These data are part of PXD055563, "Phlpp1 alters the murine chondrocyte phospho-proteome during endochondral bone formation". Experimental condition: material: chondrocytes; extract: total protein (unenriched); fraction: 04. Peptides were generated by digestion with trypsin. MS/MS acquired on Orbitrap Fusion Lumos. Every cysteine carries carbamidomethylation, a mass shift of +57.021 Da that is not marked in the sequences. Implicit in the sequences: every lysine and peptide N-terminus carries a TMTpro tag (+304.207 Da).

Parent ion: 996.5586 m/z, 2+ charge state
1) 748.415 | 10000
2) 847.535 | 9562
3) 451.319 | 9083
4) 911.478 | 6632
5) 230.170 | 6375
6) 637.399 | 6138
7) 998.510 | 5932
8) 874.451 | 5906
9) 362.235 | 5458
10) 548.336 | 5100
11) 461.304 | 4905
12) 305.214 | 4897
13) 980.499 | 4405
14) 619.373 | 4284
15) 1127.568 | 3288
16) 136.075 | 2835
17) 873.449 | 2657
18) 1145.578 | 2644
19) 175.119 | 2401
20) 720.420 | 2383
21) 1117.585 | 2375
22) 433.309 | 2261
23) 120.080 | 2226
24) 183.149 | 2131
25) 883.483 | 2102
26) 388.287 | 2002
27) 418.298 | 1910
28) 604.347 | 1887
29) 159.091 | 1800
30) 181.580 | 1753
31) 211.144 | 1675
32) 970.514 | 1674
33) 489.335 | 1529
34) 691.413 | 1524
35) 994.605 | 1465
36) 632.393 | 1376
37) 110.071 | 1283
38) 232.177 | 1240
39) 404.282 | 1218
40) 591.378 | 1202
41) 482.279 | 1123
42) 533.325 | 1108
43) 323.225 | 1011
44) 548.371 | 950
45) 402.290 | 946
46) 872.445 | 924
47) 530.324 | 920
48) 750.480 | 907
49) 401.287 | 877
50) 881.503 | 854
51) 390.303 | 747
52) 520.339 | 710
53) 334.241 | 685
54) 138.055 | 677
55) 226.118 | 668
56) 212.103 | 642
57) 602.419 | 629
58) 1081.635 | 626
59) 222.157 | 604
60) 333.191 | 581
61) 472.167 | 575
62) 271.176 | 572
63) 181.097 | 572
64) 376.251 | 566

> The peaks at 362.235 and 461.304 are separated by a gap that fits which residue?
A gap of 99.069 fits valine (V), residue mass 99.068.

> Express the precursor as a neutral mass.
With 1.00728 as the proton mass, (m/z − 1.00728) × 2 = 1991.103 Da.

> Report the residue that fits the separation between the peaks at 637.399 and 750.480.
The difference is 113.081, which corresponds to leucine or isoleucine (L/I), residue mass 113.084.

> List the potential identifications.
1) GVSAEYSFPLWK 0.99

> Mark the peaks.
120.080 F immonium
136.075 Y immonium
159.091 W immonium
183.149 int. PL-28
211.144 int. PL
305.214 intact tag
334.241 a1
362.235 b1
433.309 a2
451.319 y1
461.304 b2
520.339 a3
530.324 b3-18
548.336 b3
591.378 a4
619.373 b4
637.399 y2
720.420 a5
748.415 b5
750.480 y3
847.535 y4
883.483 a6
911.478 b6
970.514 a7
980.499 b7-18
994.605 y5
998.510 b7
1081.635 y6
1117.585 a8
1127.568 b8-18
1145.578 b8

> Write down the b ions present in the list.
b1, b2, b3, b4, b5, b6, b7 and b8.

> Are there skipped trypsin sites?
None.

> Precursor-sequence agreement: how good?
Compared with the calculated m/z (996.5579), the error amounts to +0.7 ppm.